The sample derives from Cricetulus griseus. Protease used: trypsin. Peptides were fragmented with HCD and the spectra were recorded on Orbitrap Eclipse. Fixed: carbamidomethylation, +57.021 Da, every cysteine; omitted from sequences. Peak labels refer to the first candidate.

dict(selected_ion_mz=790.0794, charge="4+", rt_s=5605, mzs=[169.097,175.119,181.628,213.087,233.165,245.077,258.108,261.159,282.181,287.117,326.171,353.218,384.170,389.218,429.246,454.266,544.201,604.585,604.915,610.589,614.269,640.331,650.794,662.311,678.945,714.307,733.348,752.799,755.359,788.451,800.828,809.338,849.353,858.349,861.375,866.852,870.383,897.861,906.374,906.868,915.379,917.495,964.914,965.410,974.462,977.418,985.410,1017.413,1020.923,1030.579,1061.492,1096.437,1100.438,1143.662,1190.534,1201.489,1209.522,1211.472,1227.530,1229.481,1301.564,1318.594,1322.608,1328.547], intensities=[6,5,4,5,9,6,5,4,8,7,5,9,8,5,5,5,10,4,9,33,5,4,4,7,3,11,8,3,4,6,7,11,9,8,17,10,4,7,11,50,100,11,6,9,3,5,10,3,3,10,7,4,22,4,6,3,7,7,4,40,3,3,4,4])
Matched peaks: 662.31 -> y6 | 733.35 -> y7 +A | 977.42 -> y9 +DE | 752.80 -> y13 2+ | 809.34 -> y14 2+ +L | 866.85 -> y15 2+ +D | 915.38 -> y16 2+ +P | 964.91 -> y17 2+ +V | 169.10 -> b2 +AP | 282.18 -> b3 +L | 353.22 -> b4 +A | 454.27 -> b5 +T | 640.33 -> b7 +GE | 755.36 -> b8 +D | 870.38 -> b9 +D | 985.41 -> b10 +D | 1100.44 -> b11 +D | 1229.48 -> b12 +E | 1328.55 -> b13 +V | 800.83 -> y14-NH3 2+ | 906.37 -> y16-H2O 2+ | 906.87 -> y16-NH3 2+ | 1020.92 -> y18-NH3 2+ | 1211.47 -> b12-H2O | 1201.49 -> a12 | 213.09 -> int(PD) | 245.08 -> int(ED) | 326.17 -> int(EVP) | 965.41 -> y17 2+ isotope
Best match: APLATGEDDDDEVPDLVENFDEASKNEAN, carrying a calcium ion in place of two protons (+37.947 Da) at an undetermined site
ID confidence: good
Measured neutral mass: 3156.288 Da